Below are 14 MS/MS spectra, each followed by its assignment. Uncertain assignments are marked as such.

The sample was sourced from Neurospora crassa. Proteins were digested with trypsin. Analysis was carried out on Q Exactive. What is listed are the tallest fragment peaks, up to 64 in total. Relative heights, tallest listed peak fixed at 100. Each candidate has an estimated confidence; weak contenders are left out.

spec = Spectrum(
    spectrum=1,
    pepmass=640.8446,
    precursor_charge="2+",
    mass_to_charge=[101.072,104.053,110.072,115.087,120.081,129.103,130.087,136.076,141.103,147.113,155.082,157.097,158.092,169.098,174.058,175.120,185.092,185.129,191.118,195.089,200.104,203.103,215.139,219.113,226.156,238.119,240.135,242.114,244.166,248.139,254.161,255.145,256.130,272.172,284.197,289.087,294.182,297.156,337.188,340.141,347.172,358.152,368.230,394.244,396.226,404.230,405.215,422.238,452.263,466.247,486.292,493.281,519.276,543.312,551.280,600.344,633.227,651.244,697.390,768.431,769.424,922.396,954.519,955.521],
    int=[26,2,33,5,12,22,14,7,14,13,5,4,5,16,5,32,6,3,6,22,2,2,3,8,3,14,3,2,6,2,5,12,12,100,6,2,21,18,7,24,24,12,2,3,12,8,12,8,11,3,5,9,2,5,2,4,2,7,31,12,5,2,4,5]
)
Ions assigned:
697.390 → y7
129.103 → y1-H2O
238.119 → b3-H2O
130.087 → y1-NH3
147.113 → y1
768.431 → y8
256.130 → b3
486.292 → y4
955.521 → y10 M+1
543.312 → y5
954.519 → y10
600.344 → y6
Potential peptides: {"ASPASVAPGGPIEK": "98%"}
PTMs: none
Share of listed intensity explained: 20%
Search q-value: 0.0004
Observed mass: 1279.675 Da

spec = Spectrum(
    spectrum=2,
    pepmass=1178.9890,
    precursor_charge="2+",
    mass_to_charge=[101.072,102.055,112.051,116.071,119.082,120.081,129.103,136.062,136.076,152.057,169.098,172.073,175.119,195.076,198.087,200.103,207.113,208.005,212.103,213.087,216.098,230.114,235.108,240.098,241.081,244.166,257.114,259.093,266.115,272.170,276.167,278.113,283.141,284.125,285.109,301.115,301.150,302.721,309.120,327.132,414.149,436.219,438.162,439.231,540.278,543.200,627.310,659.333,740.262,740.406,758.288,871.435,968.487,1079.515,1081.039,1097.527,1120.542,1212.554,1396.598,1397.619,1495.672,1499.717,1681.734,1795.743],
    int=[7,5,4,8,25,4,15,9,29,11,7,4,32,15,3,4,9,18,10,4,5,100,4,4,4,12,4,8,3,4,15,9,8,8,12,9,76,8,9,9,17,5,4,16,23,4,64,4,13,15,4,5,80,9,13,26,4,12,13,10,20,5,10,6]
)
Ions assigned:
230.114 → b2
968.487 → y8
301.150 → b3
627.310 → y5
175.119 → y1
136.076 → imm(Y)
1097.527 → y9
540.278 → y4
1495.672 → y13-H3PO4
439.231 → y3
276.167 → y2
1396.598 → y12-H3PO4
1212.554 → y10
212.103 → b2-H2O
1681.734 → y15-H3PO4
301.115 → int NGE
207.113 → int AY-CO
1079.515 → y9-H2O
278.113 → int YN
284.125 → b3-NH3
283.141 → b3-H2O
101.072 → imm(Q)
871.435 → y7
102.055 → imm(E)
235.108 → int AY
213.087 → b2-NH3
172.073 → int NG
200.103 → int QA
Potential peptides: {"TQAYNGEVS[+79.9663]DDEPMLSTYTR": "99%"}
PTMs: phosphorylation on S9
Share of listed intensity explained: 67%
Observed mass: 2355.963 Da

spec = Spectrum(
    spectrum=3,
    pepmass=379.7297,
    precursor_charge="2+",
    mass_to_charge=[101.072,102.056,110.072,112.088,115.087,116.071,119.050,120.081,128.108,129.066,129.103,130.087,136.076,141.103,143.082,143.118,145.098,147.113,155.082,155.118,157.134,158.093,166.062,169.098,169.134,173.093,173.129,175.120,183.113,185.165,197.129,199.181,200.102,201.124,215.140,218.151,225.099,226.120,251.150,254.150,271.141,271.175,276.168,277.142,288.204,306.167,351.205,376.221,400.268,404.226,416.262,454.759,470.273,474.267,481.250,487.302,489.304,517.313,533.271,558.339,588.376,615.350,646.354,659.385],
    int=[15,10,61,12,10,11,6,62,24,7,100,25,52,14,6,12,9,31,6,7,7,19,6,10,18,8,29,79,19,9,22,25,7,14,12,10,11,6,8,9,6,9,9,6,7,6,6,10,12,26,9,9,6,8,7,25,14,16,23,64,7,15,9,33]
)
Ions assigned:
175.120 → y1
558.339 → y5
659.385 → y6
173.129 → a2
487.302 → y4
158.093 → y1-NH3
183.113 → b2-H2O
101.072 → imm(Q)
201.124 → b2
112.088 → imm(R-NH3)
271.175 → y2-NH3
254.150 → b3-H2O
416.262 → y3
288.204 → y2
470.273 → y4-NH3
271.141 → int AAQ
Potential peptides: {"VTAAQLR": "90%"}
PTMs: none
Share of listed intensity explained: 31%
Observed mass: 757.445 Da

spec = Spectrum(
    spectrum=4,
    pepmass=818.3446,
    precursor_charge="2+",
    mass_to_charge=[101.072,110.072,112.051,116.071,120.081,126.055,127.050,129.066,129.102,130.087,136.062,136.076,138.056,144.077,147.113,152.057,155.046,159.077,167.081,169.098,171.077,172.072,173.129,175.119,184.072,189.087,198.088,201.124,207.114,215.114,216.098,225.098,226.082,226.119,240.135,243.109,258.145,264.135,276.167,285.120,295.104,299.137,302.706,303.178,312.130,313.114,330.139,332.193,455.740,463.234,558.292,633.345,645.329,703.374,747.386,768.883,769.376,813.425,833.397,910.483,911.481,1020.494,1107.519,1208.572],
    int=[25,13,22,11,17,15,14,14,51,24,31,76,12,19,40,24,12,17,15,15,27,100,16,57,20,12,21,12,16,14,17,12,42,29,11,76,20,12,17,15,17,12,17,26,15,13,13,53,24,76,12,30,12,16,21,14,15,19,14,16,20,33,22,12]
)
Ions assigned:
172.072 → b2
463.234 → y4
243.109 → b3
332.193 → y3
129.102 → y1-H2O
226.082 → b3-NH3
147.113 → y1
1020.494 → y10-H3PO4
633.345 → y6
171.077 → int ST-H2O
101.072 → imm(Q)
130.087 → y1-NH3
1107.519 → y11-H3PO4
747.386 → y7
198.088 → int GAS-H2O
258.145 → y2-NH3
144.077 → a2
120.081 → imm(F)
216.098 → int GAS
159.077 → int AS
312.130 → b4-H2O
215.114 → a3
129.066 → int GA
313.114 → b4-NH3
330.139 → b4
225.098 → b3-H2O
189.087 → int ST
155.046 → b2-NH3
1208.572 → y12-H3PO4
Potential peptides: {"NGASTSGS[+79.9663]FNGIMGQK": "80%", "NGASTS[+79.9663]GSFNGIMGQK": "15%"}
Observed mass: 1634.675 Da

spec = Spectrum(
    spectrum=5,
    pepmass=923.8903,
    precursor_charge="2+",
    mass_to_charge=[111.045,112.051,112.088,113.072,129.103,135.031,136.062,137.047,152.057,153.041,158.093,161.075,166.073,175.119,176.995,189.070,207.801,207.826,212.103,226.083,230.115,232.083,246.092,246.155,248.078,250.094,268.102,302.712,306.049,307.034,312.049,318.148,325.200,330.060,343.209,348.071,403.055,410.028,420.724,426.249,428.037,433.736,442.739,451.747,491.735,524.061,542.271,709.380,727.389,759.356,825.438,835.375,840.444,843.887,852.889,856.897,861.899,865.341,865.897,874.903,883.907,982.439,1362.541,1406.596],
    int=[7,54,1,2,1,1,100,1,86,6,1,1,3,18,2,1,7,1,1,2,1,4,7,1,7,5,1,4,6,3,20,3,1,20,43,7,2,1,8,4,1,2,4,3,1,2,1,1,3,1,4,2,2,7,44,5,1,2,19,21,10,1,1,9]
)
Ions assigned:
343.209 → y3
874.903 → p-H3PO4 2+
175.119 → y1
1406.596 → b16-H3PO4
246.092 → b3
442.739 → y9-H3PO4 2+
426.249 → y4-H3PO4
865.341 → b10
189.070 → b2
161.075 → a2
325.200 → y3-H2O
982.439 → y9
491.735 → y9 2+
246.155 → y2
158.093 → y1-NH3
112.088 → imm(R-NH3)
Potential peptides: {"GMGATSASSDGSGRTT[+79.9663]PAR": "85%", "other": "15%"}
PTMs: phosphorylation on T16
Share of listed intensity explained: 20%
Observed mass: 1845.766 Da

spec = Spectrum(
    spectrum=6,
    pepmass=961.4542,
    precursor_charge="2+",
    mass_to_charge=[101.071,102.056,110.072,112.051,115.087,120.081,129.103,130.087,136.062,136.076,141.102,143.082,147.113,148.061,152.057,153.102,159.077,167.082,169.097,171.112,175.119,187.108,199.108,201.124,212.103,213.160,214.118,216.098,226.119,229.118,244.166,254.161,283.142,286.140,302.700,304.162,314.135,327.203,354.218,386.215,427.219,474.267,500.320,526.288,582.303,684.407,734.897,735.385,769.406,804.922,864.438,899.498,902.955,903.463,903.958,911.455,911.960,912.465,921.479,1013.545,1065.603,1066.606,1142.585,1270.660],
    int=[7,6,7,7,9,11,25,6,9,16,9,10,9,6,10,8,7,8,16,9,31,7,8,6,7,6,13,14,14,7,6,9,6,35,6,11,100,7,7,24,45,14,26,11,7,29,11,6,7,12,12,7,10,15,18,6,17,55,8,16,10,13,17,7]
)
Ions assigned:
912.465 → p-H3PO4 2+
175.119 → y1
684.407 → y6
1142.585 → y10
1013.545 → y9
216.098 → b2
474.267 → y4
804.922 → y15-H3PO4 2+
304.162 → y2
734.897 → y13 2+
899.498 → y8
327.203 → int PTK
1270.660 → y11
769.406 → y14-H3PO4 2+
102.056 → imm(E)
Potential peptides: {"TNAS[+79.9663]PTKENNTPLGIER": "95%"}
PTMs: phosphorylation on S4
Share of listed intensity explained: 27%
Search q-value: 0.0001
Observed mass: 1920.894 Da

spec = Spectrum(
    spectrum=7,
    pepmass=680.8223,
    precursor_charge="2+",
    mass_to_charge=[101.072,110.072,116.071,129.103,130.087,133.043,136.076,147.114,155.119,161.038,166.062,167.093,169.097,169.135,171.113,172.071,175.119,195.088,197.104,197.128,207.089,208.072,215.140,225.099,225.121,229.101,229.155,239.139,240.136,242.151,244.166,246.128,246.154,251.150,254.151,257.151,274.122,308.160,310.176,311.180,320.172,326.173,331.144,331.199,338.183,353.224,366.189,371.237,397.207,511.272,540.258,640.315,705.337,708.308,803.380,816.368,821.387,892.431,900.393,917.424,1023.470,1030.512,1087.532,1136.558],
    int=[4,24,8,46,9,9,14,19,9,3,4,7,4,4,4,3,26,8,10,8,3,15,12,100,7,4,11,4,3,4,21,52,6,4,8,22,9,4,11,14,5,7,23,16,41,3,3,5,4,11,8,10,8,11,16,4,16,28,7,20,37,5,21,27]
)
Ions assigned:
246.128 → a2
175.119 → y1
110.072 → imm(H)
331.144 → b3
1087.532 → y9
917.424 → y7
803.380 → y6
136.076 → imm(Y)
511.272 → y4
640.315 → y5
274.122 → b2
133.043 → a1
540.258 → b5-H2O
900.393 → y7-NH3
246.154 → y2
1030.512 → y8
101.072 → imm(Q)
366.189 → y3-NH3
Potential peptides: {"C[+57.0215]LGLNYEQHAR": "99%"}
PTMs: carbamidomethylation on C1
Share of listed intensity explained: 31%
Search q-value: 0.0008
Observed mass: 1359.630 Da

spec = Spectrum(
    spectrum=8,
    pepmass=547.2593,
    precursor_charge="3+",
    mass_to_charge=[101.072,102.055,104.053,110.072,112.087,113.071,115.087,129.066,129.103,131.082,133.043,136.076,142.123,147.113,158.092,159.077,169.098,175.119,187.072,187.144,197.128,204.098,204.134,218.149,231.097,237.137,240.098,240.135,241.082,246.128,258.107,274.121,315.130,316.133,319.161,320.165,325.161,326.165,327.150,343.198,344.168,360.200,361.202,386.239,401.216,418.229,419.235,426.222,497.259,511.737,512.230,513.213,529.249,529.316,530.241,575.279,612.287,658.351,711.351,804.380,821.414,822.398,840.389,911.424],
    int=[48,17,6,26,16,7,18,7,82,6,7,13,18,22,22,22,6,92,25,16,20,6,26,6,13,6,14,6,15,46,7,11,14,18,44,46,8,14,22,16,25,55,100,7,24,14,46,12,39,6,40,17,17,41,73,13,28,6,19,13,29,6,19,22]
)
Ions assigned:
175.119 → y1
101.072 → imm(Q)
497.259 → y4
612.287 → y5
110.072 → imm(H)
911.424 → y8
158.092 → y1-NH3
197.128 → b2-H2O
840.389 → y7
711.351 → y6
102.055 → imm(E)
112.087 → imm(R-NH3)
187.144 → a2
326.165 → b3-H2O
575.279 → y10-H2O 2+
426.222 → y3
511.737 → y9-NH3 2+
822.398 → y7-H2O
Potential peptides: {"LTEEQQAEVDAHNR": "99%"}
PTMs: none
Share of listed intensity explained: 29%
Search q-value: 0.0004
Observed mass: 1638.756 Da

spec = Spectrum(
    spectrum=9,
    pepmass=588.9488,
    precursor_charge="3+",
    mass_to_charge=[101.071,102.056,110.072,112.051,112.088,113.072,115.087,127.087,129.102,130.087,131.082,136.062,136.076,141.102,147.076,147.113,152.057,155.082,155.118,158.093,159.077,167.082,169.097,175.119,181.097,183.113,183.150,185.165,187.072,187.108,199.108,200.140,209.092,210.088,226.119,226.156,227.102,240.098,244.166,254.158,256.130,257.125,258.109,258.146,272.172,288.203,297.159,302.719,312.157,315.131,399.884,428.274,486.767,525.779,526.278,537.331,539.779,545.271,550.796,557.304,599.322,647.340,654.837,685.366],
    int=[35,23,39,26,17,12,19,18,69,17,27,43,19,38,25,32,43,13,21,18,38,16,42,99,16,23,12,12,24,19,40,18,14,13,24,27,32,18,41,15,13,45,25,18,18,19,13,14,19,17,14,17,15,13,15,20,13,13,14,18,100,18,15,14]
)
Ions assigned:
599.322 → y11 2+
175.119 → y1
159.077 → b2
101.071 → imm(Q)
131.082 → a2
102.056 → imm(E)
158.093 → y1-NH3
272.172 → y2
428.274 → y3
112.088 → imm(R-NH3)
526.278 → y4-NH3
654.837 → y12-H2O 2+
486.767 → y9 2+
550.796 → y10 2+
297.159 → int PQA
Potential peptides: {"ASS[+79.9663]LEPQASLASDRPR": "80%", "AS[+79.9663]SLEPQASLASDRPR": "5%"}
Observed mass: 1763.825 Da

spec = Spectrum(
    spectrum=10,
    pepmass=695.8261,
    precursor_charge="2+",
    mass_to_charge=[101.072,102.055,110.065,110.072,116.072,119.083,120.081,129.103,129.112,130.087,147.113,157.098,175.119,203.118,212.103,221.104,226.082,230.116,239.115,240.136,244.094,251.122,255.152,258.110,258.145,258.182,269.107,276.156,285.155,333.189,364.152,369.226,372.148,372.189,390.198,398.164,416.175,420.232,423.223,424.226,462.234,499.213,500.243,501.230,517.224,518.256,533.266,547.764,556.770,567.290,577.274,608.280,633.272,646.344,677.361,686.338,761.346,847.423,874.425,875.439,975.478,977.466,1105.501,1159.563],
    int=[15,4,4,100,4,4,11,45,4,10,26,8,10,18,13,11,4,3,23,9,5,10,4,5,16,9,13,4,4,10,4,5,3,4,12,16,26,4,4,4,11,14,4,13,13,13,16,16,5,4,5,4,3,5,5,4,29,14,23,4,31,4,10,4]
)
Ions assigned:
110.072 → imm(H)
129.103 → y1-H2O
975.478 → y9
761.346 → y7
416.175 → b3
147.113 → y1
874.425 → y8
239.115 → int HT
398.164 → b3-H2O
547.764 → y10-H2O 2+
258.145 → y2-H2O
101.072 → imm(Q)
499.213 → b4-H2O
269.107 → int MH
501.230 → b9 2+
517.224 → b4
518.256 → y4
390.198 → y3
120.081 → imm(F)
221.104 → int HT-H2O
130.087 → y1-NH3
251.122 → a2
556.770 → y10 2+
244.094 → int DQ
276.156 → y2
102.055 → imm(E)
500.243 → y4-H2O
372.189 → y3-H2O
Potential peptides: {"FMHTIGADQNEK": "99%"}
PTMs: none
Share of listed intensity explained: 69%
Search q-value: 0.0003
Observed mass: 1389.638 Da

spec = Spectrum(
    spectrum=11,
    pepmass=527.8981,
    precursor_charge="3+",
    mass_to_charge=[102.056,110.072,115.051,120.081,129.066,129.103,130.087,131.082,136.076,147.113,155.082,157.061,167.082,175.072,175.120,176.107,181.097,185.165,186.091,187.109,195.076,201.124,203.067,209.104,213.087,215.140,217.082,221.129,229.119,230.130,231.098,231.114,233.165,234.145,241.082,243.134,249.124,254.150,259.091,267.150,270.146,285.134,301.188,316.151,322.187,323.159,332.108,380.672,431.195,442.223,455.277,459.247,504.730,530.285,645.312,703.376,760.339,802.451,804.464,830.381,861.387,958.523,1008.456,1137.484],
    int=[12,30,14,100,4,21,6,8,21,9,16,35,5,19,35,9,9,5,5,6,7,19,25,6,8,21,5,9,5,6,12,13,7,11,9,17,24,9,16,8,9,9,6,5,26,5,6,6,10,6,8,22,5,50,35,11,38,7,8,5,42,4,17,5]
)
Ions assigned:
120.081 → imm(F)
530.285 → y4
861.387 → y7
760.339 → y6
175.120 → y1
645.312 → y5
110.072 → imm(H)
322.187 → y2
203.067 → b2
249.124 → int FT
459.247 → y3
215.140 → int IE-CO
175.072 → a2
201.124 → int DI-CO
243.134 → int IE
1008.456 → y8
259.091 → int EE
231.114 → int FT-H2O
102.056 → imm(E)
231.098 → int EE-CO
431.195 → y7 2+
241.082 → int EE-H2O
285.134 → int HF
221.129 → int FT-CO
332.108 → int TDD
380.672 → y6 2+
230.130 → y3 2+
209.104 → int AH
442.223 → y3-NH3
229.119 → int DI
323.159 → y5 2+
316.151 → b3
217.082 → int TD
504.730 → y8 2+
Potential peptides: {"SDIEEFTDDAHFR": "99%"}
PTMs: none
Share of listed intensity explained: 70%
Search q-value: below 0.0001
Observed mass: 1580.672 Da

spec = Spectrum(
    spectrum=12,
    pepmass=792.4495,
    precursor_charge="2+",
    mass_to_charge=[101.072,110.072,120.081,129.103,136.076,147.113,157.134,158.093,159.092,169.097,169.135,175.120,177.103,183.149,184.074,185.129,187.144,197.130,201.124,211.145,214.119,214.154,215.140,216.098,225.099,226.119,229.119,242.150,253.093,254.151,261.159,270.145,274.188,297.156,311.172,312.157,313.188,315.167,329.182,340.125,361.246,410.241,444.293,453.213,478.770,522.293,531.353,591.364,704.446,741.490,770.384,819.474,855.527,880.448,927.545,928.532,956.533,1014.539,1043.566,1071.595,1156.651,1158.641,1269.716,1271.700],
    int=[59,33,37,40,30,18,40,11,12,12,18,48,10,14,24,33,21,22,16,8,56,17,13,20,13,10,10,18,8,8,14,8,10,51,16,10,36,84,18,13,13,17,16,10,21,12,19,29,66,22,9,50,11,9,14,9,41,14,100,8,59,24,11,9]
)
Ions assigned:
1043.566 → y9
315.167 → b3
704.446 → y6
1156.651 → y10
214.119 → b2
297.156 → b3-H2O
819.474 → y7
175.120 → y1
956.533 → y8
120.081 → imm(F)
110.072 → imm(H)
591.364 → y5
197.130 → int TL-H2O
478.770 → y8 2+
187.144 → int TL-CO
216.098 → int NT
329.182 → int NTL
410.241 → y7 2+
201.124 → int LS
444.293 → y4
311.172 → int NTL-H2O
261.159 → int IF
340.125 → int SHD
225.099 → int SH
215.140 → int TL
158.093 → y1-NH3
453.213 → int LSHD
274.188 → y2
229.119 → int DI
880.448 → b8
253.093 → int HD
Potential peptides: {"VNTLLSHDIFGIVR": "99%"}
PTMs: none
Share of listed intensity explained: 61%
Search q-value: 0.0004
Observed mass: 1582.884 Da

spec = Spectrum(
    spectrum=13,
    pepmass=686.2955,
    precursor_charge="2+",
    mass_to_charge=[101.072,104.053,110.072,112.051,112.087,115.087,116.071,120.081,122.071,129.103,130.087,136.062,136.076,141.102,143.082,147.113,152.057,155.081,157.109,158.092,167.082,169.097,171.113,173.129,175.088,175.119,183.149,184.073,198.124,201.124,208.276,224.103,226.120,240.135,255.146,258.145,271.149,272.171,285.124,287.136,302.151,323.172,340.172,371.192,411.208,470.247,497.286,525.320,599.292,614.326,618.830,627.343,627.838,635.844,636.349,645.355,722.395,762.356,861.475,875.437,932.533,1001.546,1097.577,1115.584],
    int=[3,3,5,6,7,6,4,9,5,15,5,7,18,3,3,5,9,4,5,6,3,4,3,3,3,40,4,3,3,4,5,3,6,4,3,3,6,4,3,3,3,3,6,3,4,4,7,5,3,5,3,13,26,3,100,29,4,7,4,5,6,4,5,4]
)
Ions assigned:
175.119 → y1
136.076 → imm(Y)
112.087 → imm(R-NH3)
762.356 → y6
158.092 → y1-NH3
157.109 → y1-H2O
875.437 → y7
110.072 → imm(H)
470.247 → y4
599.292 → y5
Potential peptides: {"S[+79.9663]LSEIYEAHSR": "65%", "SLS[+79.9663]EIYEAHSR": "25%"}
Observed mass: 1370.576 Da

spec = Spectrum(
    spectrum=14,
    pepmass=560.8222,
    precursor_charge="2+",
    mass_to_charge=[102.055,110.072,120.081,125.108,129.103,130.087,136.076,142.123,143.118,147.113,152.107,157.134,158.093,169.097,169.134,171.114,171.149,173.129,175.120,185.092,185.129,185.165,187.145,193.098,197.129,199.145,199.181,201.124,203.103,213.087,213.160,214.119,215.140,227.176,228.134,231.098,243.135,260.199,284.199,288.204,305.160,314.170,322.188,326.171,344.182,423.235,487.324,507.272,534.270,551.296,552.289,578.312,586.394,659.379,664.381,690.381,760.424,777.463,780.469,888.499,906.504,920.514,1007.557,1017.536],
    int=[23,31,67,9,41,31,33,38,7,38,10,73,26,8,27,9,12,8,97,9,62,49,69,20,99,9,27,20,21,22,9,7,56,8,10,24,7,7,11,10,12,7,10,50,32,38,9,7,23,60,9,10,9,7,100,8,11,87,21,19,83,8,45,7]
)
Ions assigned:
664.381 → y5
197.129 → b2-H2O
175.120 → y1
777.463 → y6
906.504 → y7
187.145 → a2
120.081 → imm(F)
551.296 → y4
215.140 → b2
326.171 → b3-H2O
1007.557 → y8
423.235 → y3
344.182 → b3
199.181 → int LL-CO
158.093 → y1-NH3
231.098 → int TE
534.270 → y4-NH3
102.055 → imm(E)
213.087 → int TE-H2O
203.103 → int TE-CO
888.499 → y7-H2O
305.160 → y2-NH3
322.188 → y2
227.176 → int LL
243.135 → int EL
Potential peptides: {"LTELLQTFR": "99%"}
PTMs: none
Share of listed intensity explained: 61%
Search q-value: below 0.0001
Observed mass: 1119.630 Da